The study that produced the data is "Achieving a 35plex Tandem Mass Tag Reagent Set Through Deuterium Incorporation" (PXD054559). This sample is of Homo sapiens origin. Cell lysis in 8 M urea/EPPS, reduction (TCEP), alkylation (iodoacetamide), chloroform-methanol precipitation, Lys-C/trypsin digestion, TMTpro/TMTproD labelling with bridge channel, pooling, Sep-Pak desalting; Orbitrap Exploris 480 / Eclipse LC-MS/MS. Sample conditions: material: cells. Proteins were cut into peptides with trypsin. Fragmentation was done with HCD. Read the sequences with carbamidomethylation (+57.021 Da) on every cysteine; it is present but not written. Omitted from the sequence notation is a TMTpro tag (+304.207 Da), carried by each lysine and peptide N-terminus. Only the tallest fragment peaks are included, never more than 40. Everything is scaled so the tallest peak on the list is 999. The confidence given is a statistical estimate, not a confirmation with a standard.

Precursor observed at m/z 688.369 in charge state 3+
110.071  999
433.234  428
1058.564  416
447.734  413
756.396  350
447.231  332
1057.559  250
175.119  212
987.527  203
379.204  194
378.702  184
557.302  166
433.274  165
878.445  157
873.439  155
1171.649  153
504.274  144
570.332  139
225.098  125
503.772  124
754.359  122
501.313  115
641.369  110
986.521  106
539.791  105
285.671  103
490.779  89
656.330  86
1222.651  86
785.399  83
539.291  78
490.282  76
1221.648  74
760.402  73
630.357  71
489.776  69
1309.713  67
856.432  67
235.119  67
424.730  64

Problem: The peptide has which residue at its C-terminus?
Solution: Arginine, i.e. R.

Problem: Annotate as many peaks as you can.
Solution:
mz,ion
175.119,y1
501.313,y4
630.357,y5
873.439,y7
986.521,y8
1057.559,y9
433.274,b1
570.332,b2
285.671,b2++
641.369,b3
756.396,b4
378.702,b4++
447.231,b5++
503.772,b6++
539.291,b7++
110.071,imm. H
504.274,b6++ M+1

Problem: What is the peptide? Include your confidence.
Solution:
1) QHADHLALNEEIVNR, near certain

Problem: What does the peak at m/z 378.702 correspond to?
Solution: m/z 378.702 is b4++: the first 4 residues (QHAD), charge 2+.

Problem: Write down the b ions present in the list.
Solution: b1, b2, b3, b4, b5, b6 and b7.

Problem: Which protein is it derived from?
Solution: Isoform 2 of Microtubule-actin cross-linking factor 1, isoforms 1/2/3/4/5 (MACF1, Q9UPN3-2), residues 3534 to 3548; it is shared, with other genes numbering 1.

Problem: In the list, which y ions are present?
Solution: y1, y4, y5, y7, y8 and y9.